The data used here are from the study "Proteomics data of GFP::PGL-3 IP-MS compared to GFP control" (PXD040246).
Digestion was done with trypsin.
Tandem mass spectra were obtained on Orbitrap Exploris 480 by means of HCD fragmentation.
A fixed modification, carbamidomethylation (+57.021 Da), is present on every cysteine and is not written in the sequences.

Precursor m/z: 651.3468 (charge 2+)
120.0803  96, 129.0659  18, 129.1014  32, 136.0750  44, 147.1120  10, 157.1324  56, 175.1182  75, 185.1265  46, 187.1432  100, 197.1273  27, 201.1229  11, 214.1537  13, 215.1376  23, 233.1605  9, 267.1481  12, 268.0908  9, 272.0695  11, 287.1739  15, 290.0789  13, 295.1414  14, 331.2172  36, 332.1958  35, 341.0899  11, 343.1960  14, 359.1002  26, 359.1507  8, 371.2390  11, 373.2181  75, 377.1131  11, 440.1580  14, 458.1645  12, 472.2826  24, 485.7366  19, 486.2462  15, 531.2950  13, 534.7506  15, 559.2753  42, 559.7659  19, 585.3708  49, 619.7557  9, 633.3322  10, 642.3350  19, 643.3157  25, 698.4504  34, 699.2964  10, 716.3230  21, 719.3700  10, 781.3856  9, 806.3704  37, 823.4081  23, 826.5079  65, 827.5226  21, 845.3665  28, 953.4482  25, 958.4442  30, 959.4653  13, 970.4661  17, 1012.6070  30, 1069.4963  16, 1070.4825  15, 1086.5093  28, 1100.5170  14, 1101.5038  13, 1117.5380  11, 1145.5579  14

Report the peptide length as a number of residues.
The peptide is 11 residues long.

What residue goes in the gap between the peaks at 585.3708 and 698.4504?
The match is leucine or isoleucine (L/I): gap 113.0796, residue mass 113.0841.

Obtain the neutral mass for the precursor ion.
1300.679 Da. Working: subtract the proton mass 1.00728 from the m/z, then multiply by 2.

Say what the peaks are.
y1 +R 175.12, y3 +PT 373.22, y4 +V 472.28, y5 +L 585.37, y6 +I 698.45, y7 +Q 826.51, y9 +SV 1012.61, b2 +EC 290.08, b3 +S 377.11, b2-H2O 272.07, b3-H2O 359.10, b4-H2O 458.16, prec-H2O++ 642.34

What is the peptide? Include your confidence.
ECSVQILVPTR
How sure: firm

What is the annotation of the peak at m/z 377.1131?
The annotation at m/z 377.1131 is b3, which stands for the first 3 residues (ECS), charge 1+.

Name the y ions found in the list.
y1, y3, y4, y5, y6, y7 and y9.

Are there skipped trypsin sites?
The peptide contains none.

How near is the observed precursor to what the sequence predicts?
The calculated m/z comes out at 651.3477, for an error of -1.4 ppm.